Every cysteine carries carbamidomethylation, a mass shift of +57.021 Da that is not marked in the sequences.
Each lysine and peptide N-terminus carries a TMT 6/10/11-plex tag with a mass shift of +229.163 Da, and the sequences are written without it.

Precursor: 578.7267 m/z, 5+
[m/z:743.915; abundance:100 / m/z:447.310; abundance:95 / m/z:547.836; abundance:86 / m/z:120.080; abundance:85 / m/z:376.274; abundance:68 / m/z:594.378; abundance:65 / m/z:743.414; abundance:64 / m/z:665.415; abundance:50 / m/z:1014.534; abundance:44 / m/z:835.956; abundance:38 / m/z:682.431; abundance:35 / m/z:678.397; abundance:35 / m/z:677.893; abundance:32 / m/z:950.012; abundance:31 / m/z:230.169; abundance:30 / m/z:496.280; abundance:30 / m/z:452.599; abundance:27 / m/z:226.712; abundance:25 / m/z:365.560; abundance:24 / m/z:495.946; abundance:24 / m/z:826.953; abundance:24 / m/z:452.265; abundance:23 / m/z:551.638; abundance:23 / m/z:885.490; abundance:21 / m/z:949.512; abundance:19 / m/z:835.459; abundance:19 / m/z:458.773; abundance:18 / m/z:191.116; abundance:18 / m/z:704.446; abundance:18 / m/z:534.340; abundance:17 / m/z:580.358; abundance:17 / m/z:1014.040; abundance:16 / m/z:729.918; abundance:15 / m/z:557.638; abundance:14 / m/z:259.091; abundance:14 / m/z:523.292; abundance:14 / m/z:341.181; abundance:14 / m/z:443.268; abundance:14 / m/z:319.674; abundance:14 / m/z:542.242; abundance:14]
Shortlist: {"AHEAVKPYMPSVEEVVAFAK": 0.99}
Modifications: only the fixed ones
Monoisotopic mass: 2888.6079 Da
Explained intensity: 72%
Cleavages seen: 11 of 19
Order not shown by the fragments: A1-A4, V5-K6, P7-Y8, P10-S11, V12-E13
Ions assigned:
[m/z:743.915; abundance:100; id:b9^2+ isotope / m/z:447.310; abundance:95; id:y2 / m/z:547.836; abundance:86; id:b6^2+ / m/z:120.080; abundance:85; id:F immonium / m/z:376.274; abundance:68; id:y1 / m/z:594.378; abundance:65; id:y3 / m/z:743.414; abundance:64; id:b9^2+ / m/z:665.415; abundance:50; id:y4 / m/z:1014.534; abundance:44; id:n/a / m/z:835.956; abundance:38; id:n/a / m/z:682.431; abundance:35; id:n/a / m/z:678.397; abundance:35; id:b8^2+ isotope / m/z:677.893; abundance:32; id:b8^2+ / m/z:950.012; abundance:31; id:b13^2+ isotope / m/z:230.169; abundance:30; id:cleaved tag / m/z:496.280; abundance:30; id:b9^3+ isotope / m/z:452.599; abundance:27; id:b8^3+ isotope / m/z:226.712; abundance:25; id:n/a / m/z:365.560; abundance:24; id:b6^3+ / m/z:495.946; abundance:24; id:b9^3+ / m/z:826.953; abundance:24; id:n/a / m/z:452.265; abundance:23; id:b8^3+ / m/z:551.638; abundance:23; id:n/a / m/z:885.490; abundance:21; id:n/a / m/z:949.512; abundance:19; id:b13^2+ / m/z:835.459; abundance:19; id:b11^2+ / m/z:458.773; abundance:18; id:n/a / m/z:191.116; abundance:18; id:n/a / m/z:704.446; abundance:18; id:n/a / m/z:534.340; abundance:17; id:n/a / m/z:580.358; abundance:17; id:n/a / m/z:1014.040; abundance:16; id:b14^2+ / m/z:729.918; abundance:15; id:n/a / m/z:557.638; abundance:14; id:n/a / m/z:259.091; abundance:14; id:int. EE / m/z:523.292; abundance:14; id:n/a / m/z:341.181; abundance:14; id:n/a / m/z:443.268; abundance:14; id:n/a / m/z:319.674; abundance:14; id:b4^2+ / m/z:542.242; abundance:14; id:int. PSVEE]

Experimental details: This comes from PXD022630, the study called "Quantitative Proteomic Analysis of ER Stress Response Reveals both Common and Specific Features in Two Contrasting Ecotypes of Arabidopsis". The origin of the sample is Arabidopsis thaliana. Sample details: material: whole seedlings. For digestion, trypsin was used. These are HCD spectra acquired on Q Exactive.